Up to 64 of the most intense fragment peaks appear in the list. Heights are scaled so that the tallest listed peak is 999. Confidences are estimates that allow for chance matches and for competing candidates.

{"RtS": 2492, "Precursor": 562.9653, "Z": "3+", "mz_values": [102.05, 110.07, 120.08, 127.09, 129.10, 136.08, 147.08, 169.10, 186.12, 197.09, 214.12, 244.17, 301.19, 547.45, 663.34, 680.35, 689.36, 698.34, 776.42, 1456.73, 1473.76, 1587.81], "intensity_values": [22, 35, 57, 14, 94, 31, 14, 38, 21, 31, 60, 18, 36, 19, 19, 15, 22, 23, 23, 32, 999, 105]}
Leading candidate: VNPTRVEDLNTFGPK (90%)
Modifications: none | Monoisotopic mass: 1685.8737 Da | Mass error: +0.2 ppm | Intensity explained: 90% | Neutral mass: 1685.874 Da | Residues the ladder does not order: P3-D8, N10-F12, P14-K15
What each peak is:
mz,ion
244.17,y2
301.19,y3
663.34,y6
776.42,y7
1473.76,y13
1587.81,y14
214.12,b2
129.10,y1-H2O
680.35,y12-NH3 2+
1456.73,y13-NH3
197.09,b2-NH3
186.12,a2
698.34,int(PTRVED)
102.05,imm. E
120.08,imm. F

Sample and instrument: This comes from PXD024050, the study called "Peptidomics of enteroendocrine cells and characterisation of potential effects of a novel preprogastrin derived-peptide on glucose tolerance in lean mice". Derived from Mus musculus. The peptides went into the measurement without being digested by a protease. MS used: Q Exactive.